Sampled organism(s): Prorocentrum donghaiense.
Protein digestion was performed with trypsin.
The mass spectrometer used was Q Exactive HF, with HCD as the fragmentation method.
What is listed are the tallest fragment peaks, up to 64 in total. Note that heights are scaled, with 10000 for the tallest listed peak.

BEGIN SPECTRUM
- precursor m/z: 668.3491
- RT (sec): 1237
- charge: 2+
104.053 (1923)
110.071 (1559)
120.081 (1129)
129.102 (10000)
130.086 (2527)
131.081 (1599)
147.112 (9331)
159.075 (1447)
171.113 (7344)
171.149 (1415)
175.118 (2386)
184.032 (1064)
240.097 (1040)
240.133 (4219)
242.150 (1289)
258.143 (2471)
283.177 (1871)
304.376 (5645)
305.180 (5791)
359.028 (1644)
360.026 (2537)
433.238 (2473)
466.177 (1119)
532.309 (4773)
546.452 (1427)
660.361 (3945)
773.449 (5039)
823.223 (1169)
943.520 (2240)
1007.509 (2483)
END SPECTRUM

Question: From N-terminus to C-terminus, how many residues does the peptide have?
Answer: Length: 13 residues.

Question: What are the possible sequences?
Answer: IGSASM[Oxidation]LQVQSAK
Confidence: 99%

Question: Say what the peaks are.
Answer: 104.053 Imm-M, 129.102 y1-H2O, 130.086 y1-NH3, 131.081 internal SA-CO, 147.112 y1, 159.075 internal SA, 171.113 b2, 240.133 b3-H2O, 242.150 internal LQ, 258.143 b3, 305.180 y3, 433.238 y4, 532.309 y5, 660.361 y6, 773.449 y7, 943.520 y9-CH4SO, 1007.509 y9

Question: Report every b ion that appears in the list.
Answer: b2 and b3.